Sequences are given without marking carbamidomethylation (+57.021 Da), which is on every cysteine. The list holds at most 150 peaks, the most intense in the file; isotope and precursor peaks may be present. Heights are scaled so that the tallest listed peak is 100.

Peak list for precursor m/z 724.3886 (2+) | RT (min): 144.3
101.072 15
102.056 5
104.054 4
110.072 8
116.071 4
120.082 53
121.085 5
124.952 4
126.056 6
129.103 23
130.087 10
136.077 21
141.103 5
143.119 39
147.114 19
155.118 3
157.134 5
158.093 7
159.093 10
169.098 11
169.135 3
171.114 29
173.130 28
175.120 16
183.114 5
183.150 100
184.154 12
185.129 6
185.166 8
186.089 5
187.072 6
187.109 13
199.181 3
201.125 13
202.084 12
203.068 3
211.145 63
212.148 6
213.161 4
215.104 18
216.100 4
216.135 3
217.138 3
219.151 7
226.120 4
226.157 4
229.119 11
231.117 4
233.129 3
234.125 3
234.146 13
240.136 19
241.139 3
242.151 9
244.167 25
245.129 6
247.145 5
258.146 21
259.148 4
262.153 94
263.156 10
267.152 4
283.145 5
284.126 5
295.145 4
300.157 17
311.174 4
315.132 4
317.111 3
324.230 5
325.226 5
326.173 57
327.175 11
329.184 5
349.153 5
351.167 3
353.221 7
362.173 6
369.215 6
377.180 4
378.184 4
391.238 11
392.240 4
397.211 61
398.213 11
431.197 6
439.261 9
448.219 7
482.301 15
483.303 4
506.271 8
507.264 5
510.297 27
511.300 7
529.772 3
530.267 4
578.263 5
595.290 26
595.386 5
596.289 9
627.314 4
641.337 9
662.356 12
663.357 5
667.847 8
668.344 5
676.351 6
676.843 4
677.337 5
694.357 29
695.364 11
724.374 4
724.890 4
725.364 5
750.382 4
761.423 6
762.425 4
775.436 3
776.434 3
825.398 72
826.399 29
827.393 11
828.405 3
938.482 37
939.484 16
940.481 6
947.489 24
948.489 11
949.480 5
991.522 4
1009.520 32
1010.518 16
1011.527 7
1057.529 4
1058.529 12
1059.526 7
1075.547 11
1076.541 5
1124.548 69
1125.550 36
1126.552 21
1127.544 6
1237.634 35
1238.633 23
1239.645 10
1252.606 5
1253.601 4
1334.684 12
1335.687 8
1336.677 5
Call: IPIDAIMVFADSR (firm, 99%)
Molecular formula: C65H106N16O19S | Error: +5.9 ppm | Share of listed intensity explained: 63% | Protein match: Phosphatidyl synthase (SRG1, A0A1D8PNE5) | Measured neutral mass: 1446.763 Da
Peak annotations: [(104.05, "M immonium"), (120.08, "F immonium"), (121.09, "F immonium isotope"), (157.13, "int. AI-28"), (158.09, "y_1-17"), (175.12, "y_1"), (183.15, "a_2"), (184.15, "a_2 isotope"), (185.13, "int. AI"), (187.07, "int. DA"), (201.13, "int. ID-28"), (203.07, "int. DS"), (211.15, "b_2"), (212.15, "b_2 isotope"), (219.15, "int. VF-28"), (229.12, "int. ID"), (231.12, "int. MV"), (245.13, "y_2-17"), (247.15, "int. VF"), (262.15, "y_2"), (263.16, "y_2 isotope"), (300.16, "int. IDA"), (324.23, "b_3"), (326.17, "int. PID"), (327.18, "int. PID isotope"), (377.18, "y_3"), (397.21, "int. PIDA"), (398.21, "int. PIDA isotope"), (431.20, "int. DAIM"), (439.26, "b_4"), (448.22, "y_4"), (482.30, "a_5"), (483.30, "a_5 isotope"), (510.30, "b_5"), (511.30, "b_5 isotope"), (578.26, "y_5-17"), (595.29, "y_5"), (596.29, "y_5 isotope"), (641.34, "int. PIDAIM"), (667.85, "y_12^2+"), (668.34, "y_12^2+ isotope"), (676.35, "y_6-18"), (694.36, "y_6"), (695.36, "y_6 isotope"), (825.40, "y_7"), (826.40, "y_7 isotope"), (938.48, "y_8"), (939.48, "y_8 isotope"), (940.48, "y_8 2nd isotope"), (1009.52, "y_9"), (1010.52, "y_9 isotope"), (1011.53, "y_9 2nd isotope"), (1124.55, "y_10"), (1125.55, "y_10 isotope"), (1126.55, "y_10 2nd isotope"), (1237.63, "y_11"), (1238.63, "y_11 isotope"), (1239.65, "y_11 2nd isotope"), (1334.68, "y_12"), (1335.69, "y_12 isotope")]

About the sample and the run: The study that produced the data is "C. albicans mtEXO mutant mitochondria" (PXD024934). The sample was taken from Candida albicans. Conditions of this sample: material: isolated mitochondria; extract: FASP trypsin digest. Digestion protease: trypsin. Precursors were fragmented using HCD; instrument: LTQ Orbitrap Elite.